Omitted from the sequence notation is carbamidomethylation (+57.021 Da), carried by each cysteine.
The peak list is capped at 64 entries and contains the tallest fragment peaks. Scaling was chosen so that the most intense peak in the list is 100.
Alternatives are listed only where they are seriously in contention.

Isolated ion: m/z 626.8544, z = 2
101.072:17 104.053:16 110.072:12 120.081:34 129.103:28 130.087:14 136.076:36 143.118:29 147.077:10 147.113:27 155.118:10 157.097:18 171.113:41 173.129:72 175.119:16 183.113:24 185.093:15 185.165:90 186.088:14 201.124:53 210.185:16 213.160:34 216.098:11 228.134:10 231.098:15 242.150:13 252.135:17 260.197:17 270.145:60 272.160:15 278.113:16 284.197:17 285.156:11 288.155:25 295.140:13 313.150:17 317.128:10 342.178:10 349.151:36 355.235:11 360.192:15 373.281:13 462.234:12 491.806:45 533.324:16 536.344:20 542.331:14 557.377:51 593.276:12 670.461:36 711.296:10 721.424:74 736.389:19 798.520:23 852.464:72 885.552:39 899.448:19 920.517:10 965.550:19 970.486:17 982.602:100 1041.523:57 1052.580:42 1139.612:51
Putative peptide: ISSLMGQYLLK (prob. 0.99)
PTMs: none; Calculated mass: 1251.6897 Da; Error: +3.6 ppm; Intensity explained: 42%; Cleavages seen: 9 of 10; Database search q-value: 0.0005; Protein: Protein ZNRD2-like (LOC116297032, A0A6P8I0G7); Residues: 20-30; Stretches of unproven order: G6-Q7
Matched peaks:
- y6+, 721.424
- y7+, 852.464
- a2+, 173.129
- b3-H2O+, 270.145
- b2+, 201.124
- y10+, 1139.612
- y9+, 1052.580
- internal GQY, 349.151
- immonium Y, 136.076
- y1-H2O+, 129.103
- y1+, 147.113
- b3+, 288.155
- b2-H2O+, 183.113
- y4+, 536.344
- y8+, 965.550
- y2+, 260.197
- immonium Q, 101.072
- immonium M, 104.053
- y1-NH3+, 130.087
- y3+, 373.281
- internal GQYL, 462.234
- internal MGQ, 317.128

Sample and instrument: Sample species: Actinia fragacea. Recorded for this sample: extract: SDT buffer protein extract, trypsin digest. Digestion protease: trypsin. How were the spectra acquired? On Q Exactive HF, using HCD.